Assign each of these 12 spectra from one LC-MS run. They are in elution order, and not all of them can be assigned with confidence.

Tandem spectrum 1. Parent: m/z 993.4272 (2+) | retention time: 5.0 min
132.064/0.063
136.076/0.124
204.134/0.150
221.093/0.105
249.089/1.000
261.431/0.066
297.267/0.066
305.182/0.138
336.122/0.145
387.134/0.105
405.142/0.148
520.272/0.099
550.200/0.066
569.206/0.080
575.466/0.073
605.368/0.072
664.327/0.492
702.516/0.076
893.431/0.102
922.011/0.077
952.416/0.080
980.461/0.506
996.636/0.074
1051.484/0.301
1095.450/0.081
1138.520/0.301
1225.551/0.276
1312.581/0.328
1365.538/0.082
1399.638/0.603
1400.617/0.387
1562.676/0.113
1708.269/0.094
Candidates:
1. M[Oxidation]TSSYSSSSASTQGSNTTGK at M+1 (prob. 99%)
Ion assignments:
  249.089 b2
  1399.638 y15
  980.461 y10
  664.327 y7
  1312.581 y14
  1051.484 y11
  1138.520 y12
  1225.551 y13
  204.134 y2
  405.142 b4-H2O
  336.122 b3
  305.182 y3
  136.076 imm. Y
  1562.676 y16
  221.093 a2
  893.431 y9
  520.272 y5

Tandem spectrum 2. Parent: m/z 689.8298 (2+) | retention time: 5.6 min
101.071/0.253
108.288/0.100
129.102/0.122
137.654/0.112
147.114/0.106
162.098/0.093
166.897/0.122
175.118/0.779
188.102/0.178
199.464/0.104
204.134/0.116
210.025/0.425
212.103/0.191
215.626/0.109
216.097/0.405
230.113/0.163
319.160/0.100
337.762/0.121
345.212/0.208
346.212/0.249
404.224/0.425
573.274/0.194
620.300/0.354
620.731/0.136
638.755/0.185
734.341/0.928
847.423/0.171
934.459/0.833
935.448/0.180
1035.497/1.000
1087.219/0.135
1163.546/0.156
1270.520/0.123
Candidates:
1. NTQTSLNTDTQR (prob. 99%)
Ion assignments:
  1035.497 y9
  734.341 y6
  934.459 y8
  175.118 y1
  404.224 y3
  216.097 b2
  620.300 y5
  101.071 imm. Q
  573.274 y10-H2O^2
  212.103 int(TQ-H2O)
  188.102 a2
  847.423 y7
  230.113 int(TQ)

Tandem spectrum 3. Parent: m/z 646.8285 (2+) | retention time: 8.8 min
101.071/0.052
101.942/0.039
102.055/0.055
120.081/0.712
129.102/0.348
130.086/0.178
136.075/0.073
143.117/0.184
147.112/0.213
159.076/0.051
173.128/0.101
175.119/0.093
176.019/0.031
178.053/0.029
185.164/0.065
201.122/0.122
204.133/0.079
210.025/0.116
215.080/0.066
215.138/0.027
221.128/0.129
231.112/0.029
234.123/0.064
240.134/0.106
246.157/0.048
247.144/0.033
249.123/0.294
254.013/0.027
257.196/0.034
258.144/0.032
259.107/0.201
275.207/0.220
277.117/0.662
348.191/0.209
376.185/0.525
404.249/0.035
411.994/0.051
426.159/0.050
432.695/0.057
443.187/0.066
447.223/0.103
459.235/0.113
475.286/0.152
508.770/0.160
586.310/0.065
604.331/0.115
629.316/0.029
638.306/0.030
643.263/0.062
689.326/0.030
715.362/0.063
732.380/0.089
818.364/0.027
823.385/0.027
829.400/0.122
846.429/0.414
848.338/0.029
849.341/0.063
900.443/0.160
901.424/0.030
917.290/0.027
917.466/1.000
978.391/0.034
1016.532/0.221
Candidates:
1. [Formyl]-TFVANQEAEKK (prob. 85%)
Ion assignments:
  917.466 y8
  120.081 imm. F
  277.117 b2
  376.185 b3
  846.429 y7
  129.102 y1-H2O
  249.123 a2
  1016.532 y9
  275.207 y2
  147.112 y1
  348.191 a3
  259.107 b2-H2O
  130.086 y1-NH3
  508.770 y9^2
  900.443 y8-NH3
  475.286 y4
  829.400 y7-NH3
  604.331 y5
  459.235 y8^2
  240.134 int(EK-H2O)
  447.223 b4
  732.380 y6
  443.187 int(ANQE)
  715.362 y6-NH3
  102.055 a1
  101.071 imm. Q
  404.249 y3
  257.196 y2-H2O
  247.144 int(FV)
  258.144 int(EK)
  689.326 b6
  638.306 precursor-NH3^2
  818.364 b7

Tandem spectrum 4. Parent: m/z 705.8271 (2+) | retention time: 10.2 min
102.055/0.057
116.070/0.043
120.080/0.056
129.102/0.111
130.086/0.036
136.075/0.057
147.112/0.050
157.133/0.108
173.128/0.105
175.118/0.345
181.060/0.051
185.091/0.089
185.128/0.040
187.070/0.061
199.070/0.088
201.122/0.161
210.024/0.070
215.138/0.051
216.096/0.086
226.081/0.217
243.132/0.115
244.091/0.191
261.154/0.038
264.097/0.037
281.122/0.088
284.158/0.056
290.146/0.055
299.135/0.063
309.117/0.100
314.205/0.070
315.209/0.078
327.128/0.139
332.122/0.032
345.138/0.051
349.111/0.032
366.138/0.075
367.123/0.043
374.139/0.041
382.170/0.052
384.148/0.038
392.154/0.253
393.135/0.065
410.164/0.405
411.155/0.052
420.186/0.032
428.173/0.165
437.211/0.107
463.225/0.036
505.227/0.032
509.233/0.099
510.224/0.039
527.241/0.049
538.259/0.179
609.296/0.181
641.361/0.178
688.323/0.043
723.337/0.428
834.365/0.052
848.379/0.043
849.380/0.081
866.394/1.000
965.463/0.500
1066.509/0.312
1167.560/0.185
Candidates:
1. ENTTVE[Methyl]NATFDR (prob. 90%)
Ion assignments:
  866.394 y7
  965.463 y8
  723.337 y6
  175.118 y1
  1066.509 y9
  226.081 b2-H2O
  244.091 b2
  1167.560 y10
  609.296 y5
  538.259 y4
  428.173 b4-H2O
  201.122 int(TV)
  327.128 b3-H2O
  243.132 int(VE[Methyl])
  437.211 y3
  173.128 int(TV-CO)
  216.096 a2
  102.055 a1
  120.080 imm. F
  290.146 y2
  345.138 b3
  215.138 int(VE[Methyl]-CO)
  527.241 b5-H2O
  848.379 y7-H2O
  420.186 y3-NH3

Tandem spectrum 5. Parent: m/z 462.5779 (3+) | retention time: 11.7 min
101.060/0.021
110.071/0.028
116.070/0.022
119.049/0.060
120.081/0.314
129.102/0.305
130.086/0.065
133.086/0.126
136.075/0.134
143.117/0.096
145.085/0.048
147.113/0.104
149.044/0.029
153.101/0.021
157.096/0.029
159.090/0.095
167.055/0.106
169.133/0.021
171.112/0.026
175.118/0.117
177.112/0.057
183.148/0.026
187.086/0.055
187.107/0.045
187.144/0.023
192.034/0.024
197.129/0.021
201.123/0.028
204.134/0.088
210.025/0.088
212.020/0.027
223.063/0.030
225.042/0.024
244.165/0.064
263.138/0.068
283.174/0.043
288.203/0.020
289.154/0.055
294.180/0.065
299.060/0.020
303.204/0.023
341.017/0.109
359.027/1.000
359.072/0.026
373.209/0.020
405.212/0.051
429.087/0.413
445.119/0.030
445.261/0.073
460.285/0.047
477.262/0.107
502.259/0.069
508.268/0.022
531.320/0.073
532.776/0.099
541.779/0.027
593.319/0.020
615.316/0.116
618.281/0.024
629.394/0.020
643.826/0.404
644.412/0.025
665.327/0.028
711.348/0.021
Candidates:
1. VGFEDH[Carbamidomethyl]IAAITR (prob. 40%)
2. VGFED[Carbamidomethyl]HIAAITR (prob. 30%)
Localization is not certain.
Ion assignments, assuming the first:
  643.826 y11^2
  120.081 imm. F
  129.102 a2
  175.118 y1
  615.316 y10^2
  477.262 y8^2
  532.776 y9-H2O^2
  531.320 y5
  460.285 y4
  157.096 b2
  110.071 imm. H
  541.779 y9^2
  644.412 y6

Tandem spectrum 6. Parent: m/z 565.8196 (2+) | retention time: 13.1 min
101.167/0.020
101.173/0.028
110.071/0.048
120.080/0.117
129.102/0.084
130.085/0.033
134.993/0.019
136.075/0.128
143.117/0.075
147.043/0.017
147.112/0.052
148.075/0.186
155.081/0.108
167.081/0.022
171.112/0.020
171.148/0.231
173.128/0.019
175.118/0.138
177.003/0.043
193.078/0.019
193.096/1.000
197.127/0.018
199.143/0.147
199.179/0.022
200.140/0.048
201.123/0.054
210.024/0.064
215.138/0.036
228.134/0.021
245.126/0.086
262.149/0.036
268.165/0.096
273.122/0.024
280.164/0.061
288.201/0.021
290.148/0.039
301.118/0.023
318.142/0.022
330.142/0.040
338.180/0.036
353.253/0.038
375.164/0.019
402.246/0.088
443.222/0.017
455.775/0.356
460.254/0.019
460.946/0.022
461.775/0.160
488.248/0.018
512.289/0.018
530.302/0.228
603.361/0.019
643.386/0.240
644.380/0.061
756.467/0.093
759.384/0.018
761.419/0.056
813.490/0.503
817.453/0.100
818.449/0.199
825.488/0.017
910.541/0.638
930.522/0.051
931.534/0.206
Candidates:
1. [Carbamidomethyl]-YPGLIQNIR (prob. 85%)
Ion assignments:
  193.096 a1
  910.541 y8
  813.490 y7
  455.775 y8^2
  643.386 y5
  530.302 y4
  175.118 y1
  136.075 imm. Y
  155.081 int(PG)
  268.165 int(PGL)
  756.467 y6
  402.246 y3
  143.117 int(GL-CO)
  200.140 int(NI-CO)
  290.148 a2
  318.142 b2
  228.134 int(NI)
  288.201 y2
  171.112 int(GL)
  375.164 b3
  460.254 a4
  512.289 y4-H2O
  488.248 b4

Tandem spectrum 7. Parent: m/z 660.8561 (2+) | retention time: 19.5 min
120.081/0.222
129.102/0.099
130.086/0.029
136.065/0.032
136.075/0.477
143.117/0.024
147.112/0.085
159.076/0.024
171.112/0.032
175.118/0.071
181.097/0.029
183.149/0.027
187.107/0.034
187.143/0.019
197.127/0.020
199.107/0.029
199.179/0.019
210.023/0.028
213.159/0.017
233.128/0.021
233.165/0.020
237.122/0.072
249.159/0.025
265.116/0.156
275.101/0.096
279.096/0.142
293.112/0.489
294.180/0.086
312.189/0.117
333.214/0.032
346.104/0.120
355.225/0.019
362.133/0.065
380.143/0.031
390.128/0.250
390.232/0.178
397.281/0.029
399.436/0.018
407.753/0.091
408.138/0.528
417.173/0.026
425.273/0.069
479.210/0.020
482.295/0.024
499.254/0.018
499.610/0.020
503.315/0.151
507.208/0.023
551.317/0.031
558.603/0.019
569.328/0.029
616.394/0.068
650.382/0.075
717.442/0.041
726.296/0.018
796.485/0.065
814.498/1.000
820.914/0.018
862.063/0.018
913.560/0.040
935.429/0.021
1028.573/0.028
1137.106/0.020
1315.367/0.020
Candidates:
1. [Formyl]-TYDVPTIIGSVK (prob. 80%)
2. T[Formyl]YDVPTIIGSVK (prob. 5%)
Localization is not certain.
Ion assignments, assuming the first:
  814.498 y8
  408.138 b3
  293.112 b2
  136.075 imm. Y
  390.128 b3-H2O
  390.232 y4
  265.116 a2
  503.315 y5
  279.096 int(YD)
  312.189 int(PTI)
  129.102 y1-H2O
  275.101 b2-H2O
  407.753 y8^2
  294.180 int(PTI-H2O)
  147.112 y1
  425.273 int(PTII)
  616.394 y6
  796.485 y8-H2O
  717.442 y7
  913.560 y9
  187.107 int(SV)
  333.214 y3
  171.112 int(IG)
  380.143 a3
  569.328 int(PTIIGS)
  130.086 y1-NH3
  181.097 int(PT-H2O)
  199.107 int(PT)
  143.117 int(IG-CO)
  482.295 int(PTIIG)
  507.208 b4
  479.210 a4
  197.127 int(VP)

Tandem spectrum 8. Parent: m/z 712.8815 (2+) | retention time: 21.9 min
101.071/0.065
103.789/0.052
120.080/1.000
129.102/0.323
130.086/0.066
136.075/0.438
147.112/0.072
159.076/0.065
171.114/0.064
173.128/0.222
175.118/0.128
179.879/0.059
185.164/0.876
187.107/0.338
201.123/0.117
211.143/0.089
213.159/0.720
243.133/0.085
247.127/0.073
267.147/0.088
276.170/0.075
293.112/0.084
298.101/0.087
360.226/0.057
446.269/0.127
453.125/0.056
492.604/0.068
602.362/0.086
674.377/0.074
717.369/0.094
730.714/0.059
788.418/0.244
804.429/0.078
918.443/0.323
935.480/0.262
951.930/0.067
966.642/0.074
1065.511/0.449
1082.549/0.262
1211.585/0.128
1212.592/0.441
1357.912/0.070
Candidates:
1. VIEFFADLINSR at M+1 (prob. 99%)
Ion assignments:
  120.080 imm. F
  185.164 a2
  213.159 b2
  1065.511 y9-NH3
  1212.592 y10 13C
  918.443 y8-NH3
  1082.549 y9
  935.480 b8
  788.418 y7
  175.118 y1
  1211.585 y10
  717.369 y6
  602.362 y5
  243.133 int(IE)

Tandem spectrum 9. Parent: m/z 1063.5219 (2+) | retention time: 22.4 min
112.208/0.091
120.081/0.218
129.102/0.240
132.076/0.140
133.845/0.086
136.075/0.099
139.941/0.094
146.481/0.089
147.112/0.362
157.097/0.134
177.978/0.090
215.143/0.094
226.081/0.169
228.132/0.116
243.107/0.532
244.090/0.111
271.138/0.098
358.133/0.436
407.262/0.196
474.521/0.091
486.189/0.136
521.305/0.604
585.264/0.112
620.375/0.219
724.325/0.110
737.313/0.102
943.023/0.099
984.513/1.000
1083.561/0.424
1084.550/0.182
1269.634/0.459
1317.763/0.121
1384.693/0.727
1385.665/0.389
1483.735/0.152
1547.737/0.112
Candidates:
1. GVNQDQVDWVSNYVNFLK at M+1 (prob. 99%)
Ion assignments:
  984.513 y8
  1384.693 y11
  521.305 y4
  243.107 int(NQ)
  1269.634 y10
  358.133 int(NQD)
  1083.561 y9
  147.112 y1
  129.102 a2
  620.375 y5
  120.081 imm. F
  407.262 y3
  1483.735 y12
  486.189 int(NQDQ)
  157.097 b2
  228.132 int(QV)
  244.090 int(QD)
  724.325 b7-NH3
  136.075 imm. Y
  271.138 b3

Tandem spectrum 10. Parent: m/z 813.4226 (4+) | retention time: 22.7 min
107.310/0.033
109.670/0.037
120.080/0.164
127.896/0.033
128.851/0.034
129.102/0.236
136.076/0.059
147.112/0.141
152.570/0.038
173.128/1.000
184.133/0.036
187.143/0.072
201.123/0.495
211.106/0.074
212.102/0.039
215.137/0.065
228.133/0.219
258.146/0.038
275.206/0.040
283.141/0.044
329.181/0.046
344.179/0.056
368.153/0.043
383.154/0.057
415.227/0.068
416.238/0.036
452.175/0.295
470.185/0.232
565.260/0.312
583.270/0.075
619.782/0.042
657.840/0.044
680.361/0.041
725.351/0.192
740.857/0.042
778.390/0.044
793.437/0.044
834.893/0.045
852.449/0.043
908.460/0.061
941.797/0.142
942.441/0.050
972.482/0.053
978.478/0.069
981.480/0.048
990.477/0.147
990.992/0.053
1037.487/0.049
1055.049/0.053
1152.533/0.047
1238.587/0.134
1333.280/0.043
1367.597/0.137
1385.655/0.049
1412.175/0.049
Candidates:
1. SIVQTLEEELKPTISTLESNEDIEEFKK at M+1 (prob. 90%)
Ion assignments:
  173.128 a2
  201.123 b2
  129.102 y1-H2O
  228.133 int(VQ)
  120.080 imm. F
  990.477 y17^2
  147.112 y1
  1238.587 y10
  187.143 int(TL-CO)
  215.137 int(TL)
  908.460 y7
  344.179 int(TLE)
  981.480 y17-H2O^2
  329.181 int(VQT)
  834.893 y14^2
  793.437 y6
  740.857 y12^2
  680.361 y5
  275.206 y2

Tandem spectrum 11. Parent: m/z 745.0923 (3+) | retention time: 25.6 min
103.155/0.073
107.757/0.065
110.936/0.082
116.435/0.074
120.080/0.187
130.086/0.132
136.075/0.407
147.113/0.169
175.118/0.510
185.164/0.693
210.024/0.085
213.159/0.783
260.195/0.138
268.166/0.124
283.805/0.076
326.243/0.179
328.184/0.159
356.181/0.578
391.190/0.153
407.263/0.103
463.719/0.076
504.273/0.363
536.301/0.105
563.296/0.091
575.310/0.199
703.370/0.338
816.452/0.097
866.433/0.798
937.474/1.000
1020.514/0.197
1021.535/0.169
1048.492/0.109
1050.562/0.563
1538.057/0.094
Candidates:
1. LVLATAGITAASILAYQAITDR at M+1 (prob. 90%)
Ion assignments:
  937.474 y8
  866.433 y7
  213.159 b2
  185.164 a2
  1050.562 y9
  175.118 y1
  136.075 imm. Y
  504.273 y4
  703.370 y6
  575.310 y5
  326.243 b3
  391.190 y3

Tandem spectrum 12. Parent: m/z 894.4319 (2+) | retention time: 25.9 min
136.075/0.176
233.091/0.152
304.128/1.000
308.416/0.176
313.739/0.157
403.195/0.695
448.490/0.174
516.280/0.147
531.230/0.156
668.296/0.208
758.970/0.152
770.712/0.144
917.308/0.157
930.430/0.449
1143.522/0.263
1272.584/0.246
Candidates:
1. [Formyl]-FGAVLENVVYNEYSR (prob. 90%)
Ion assignments:
  304.128 b3
  403.195 b4
  930.430 y7
  1272.584 y10
  668.296 y5
  136.075 imm. Y
  233.091 b2
  516.280 b5

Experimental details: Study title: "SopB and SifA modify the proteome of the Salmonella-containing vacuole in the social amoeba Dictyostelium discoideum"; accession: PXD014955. The study covers Dictyostelium discoideum and Salmonella enterica subsp. enterica serovar Typhimurium str. 14028S. Vacuole-enriched fractions run on NuPAGE 4-12% gel, each lane cut into 10 slices, reduced, alkylated, in-gel trypsin digestion, C18 desalting; nano-LC (EASY-nLC 1000, 15 cm C18, 30 min gradient) on Q Exactive Plus, DDA top-10 HCD. Experimental condition: fraction: gel slice 5. Proteins were proteolysed with trypsin. Fragment ions were generated by HCD.